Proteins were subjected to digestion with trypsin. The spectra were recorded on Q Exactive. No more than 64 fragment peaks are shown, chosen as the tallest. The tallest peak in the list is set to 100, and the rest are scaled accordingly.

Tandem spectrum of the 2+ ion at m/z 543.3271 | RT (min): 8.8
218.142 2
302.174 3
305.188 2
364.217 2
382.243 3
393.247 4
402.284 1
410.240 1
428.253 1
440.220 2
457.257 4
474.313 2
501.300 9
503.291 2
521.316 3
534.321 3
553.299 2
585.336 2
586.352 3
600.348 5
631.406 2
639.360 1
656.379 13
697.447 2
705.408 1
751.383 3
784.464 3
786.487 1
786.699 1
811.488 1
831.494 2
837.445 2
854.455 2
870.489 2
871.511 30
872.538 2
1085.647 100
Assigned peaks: 457.26 y4+, 585.34 y5+ +K, 656.38 y6+ +A, 784.46 y7+ +K, 871.51 y8+ +S, 302.17 b3+ +TIS, 501.30 b5+ +KA, 440.22 y4-NH3+, 639.36 y6-NH3+, 534.32 p-H2O++
Call: TISKAKGQPR
How sure: 99%
Molecular formula: C46H84N16O14
Error: +4.0 ppm
Cleavages seen: 5 of 9
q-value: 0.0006
Neutral mass: 1084.640 Da
Order not fixed by the main ion series: T1-I2, G7-R10